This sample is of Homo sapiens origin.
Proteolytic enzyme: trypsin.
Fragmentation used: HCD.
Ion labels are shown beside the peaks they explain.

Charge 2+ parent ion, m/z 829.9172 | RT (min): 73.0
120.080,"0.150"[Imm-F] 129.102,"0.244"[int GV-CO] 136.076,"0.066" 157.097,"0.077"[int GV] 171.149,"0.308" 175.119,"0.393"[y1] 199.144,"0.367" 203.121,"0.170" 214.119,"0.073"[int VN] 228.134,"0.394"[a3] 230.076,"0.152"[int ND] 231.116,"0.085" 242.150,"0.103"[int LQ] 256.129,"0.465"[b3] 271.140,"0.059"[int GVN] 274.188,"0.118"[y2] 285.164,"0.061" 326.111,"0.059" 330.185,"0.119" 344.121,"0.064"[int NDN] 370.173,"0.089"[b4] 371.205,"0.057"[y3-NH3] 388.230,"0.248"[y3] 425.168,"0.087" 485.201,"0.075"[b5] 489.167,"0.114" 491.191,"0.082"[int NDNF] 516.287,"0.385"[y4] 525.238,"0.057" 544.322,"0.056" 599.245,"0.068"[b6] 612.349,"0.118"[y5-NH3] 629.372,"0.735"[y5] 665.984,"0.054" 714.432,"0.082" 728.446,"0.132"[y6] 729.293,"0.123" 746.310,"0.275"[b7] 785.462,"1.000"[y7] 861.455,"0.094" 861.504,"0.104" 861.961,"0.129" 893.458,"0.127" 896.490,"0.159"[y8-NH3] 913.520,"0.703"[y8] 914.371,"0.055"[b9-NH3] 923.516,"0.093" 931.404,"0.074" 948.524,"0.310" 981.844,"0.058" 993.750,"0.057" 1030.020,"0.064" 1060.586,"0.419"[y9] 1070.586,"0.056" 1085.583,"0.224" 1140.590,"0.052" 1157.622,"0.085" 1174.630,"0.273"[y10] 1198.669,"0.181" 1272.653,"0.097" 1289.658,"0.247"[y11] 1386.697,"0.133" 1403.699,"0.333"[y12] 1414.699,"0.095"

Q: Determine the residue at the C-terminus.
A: R (arginine).

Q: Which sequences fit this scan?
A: {"[+42.0106]-GGVNDNFQGVLQNVR": "99%"}

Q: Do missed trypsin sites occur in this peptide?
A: No, none.

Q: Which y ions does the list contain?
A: y1, y2, y3, y4, y5, y6, y7, y8, y9, y10, y11 and y12.

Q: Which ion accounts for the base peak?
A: That's y7 at m/z 785.462, in other words the last 7 residues (GVLQNVR), charge 1+.